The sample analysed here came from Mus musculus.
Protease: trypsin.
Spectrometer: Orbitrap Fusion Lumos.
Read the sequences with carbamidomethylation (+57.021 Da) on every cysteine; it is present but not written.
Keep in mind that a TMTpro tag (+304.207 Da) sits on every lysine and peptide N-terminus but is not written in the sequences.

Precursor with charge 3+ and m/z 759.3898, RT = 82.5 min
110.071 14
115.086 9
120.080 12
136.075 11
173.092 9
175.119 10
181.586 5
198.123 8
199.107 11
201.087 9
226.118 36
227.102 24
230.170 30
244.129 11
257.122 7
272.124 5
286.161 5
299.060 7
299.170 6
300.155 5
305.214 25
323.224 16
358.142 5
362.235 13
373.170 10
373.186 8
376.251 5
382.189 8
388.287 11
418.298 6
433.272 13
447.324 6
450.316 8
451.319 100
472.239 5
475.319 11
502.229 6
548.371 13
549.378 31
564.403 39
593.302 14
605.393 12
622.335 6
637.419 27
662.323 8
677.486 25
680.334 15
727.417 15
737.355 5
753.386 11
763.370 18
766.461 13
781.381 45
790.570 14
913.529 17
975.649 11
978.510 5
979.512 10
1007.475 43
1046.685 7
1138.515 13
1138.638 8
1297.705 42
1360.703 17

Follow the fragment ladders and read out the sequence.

The precursor at m/z 759.3898, charge 3+, has a neutral mass of 2275.148 Da.

Reading the y ions from the C-terminus, with water plus a proton (19.018) as the start:
y1 451.319: +432.301 = K(+304.21)
y3 637.419: +186.100 = a gap that fits S + V (order open)
y4 766.461: +129.042 = E
y5 913.529: +147.068 = F
y7 1138.638: +225.109 = a gap that fits P + Q (order open)
MH+ - last y ion: 1137.52 = a stretch that the mass alone does not identify

b ladder (N-terminus first), start = proton (1.007):
b1 362.235: +361.228 = G with the terminal +304.21
b2 433.272: +71.037 = A
b3 593.302: +160.030 = C(+57.02)
b4 680.334: +87.032 = S
b5 781.381: +101.047 = T
b7 1007.475: +226.094 = a gap that fits E + P (order open)
b8 1138.515: +131.040 = M

These singly charged ions give only part of the sequence: GACST<gap 226.094>M<gap 225.109>FE<gap 186.100>K.

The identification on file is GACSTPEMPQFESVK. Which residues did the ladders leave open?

- PE: calculated 226.095, observed 226.094
- PQ: calculated 225.111, observed 225.109
- SV: calculated 186.100, observed 186.100
Calculated mass 2275.147 Da; observed 2275.148 Da.

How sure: 99%
Peak labels: 120.080 (immonium F), 305.214 (cleaved tag), 358.142 (internal PEM), 362.235 (b1), 373.186 (internal PQF), 433.272 (b2), 451.319 (y1), 502.229 (internal PQFE), 593.302 (b3), 637.419 (y3), 662.323 (b4-H2O), 680.334 (b4), 753.386 (prec-H2O³⁺), 763.370 (b5-H2O), 766.461 (y4), 781.381 (b5), 913.529 (y5), 1007.475 (b7), 1138.515 (b8), 1138.638 (y7)